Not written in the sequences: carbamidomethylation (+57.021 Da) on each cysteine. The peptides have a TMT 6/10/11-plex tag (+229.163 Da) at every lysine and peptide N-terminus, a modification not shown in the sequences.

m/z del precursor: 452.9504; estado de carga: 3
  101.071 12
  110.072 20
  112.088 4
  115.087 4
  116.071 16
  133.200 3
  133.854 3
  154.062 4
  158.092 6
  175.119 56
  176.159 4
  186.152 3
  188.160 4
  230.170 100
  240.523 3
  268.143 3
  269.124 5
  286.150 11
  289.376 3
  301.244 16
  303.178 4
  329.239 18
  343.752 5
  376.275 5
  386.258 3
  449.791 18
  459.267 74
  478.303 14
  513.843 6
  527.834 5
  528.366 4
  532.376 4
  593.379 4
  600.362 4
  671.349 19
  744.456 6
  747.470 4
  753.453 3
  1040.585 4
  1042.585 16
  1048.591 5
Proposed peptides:
- VKPDGVQR	secure
Molecular formula: C54[13C]8H107N15[15N]2O16; Monoisotopic mass: 1355.8291 Da; Bond coverage: 6 of 7; Neutral mass: 1355.829 Da
Fragment assignments:
175.119	y1
303.178	y2
459.267	y4
671.349	y6
329.239	b1
343.752	b2²⁺
449.791	b4²⁺
478.303	b5²⁺
527.834	b6²⁺
158.092	y1-NH3
286.150	y2-NH3
301.244	a1
101.071	immonium Q
112.088	immonium R-NH3
230.170	tag ion

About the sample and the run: The sample under study is from Homo sapiens. Sample details: material: lysate mix of HEK293, K-562, HepG2 cells and placenta; method: kinobeads pull-down, TMT labelled. Peptides were generated by digestion with trypsin.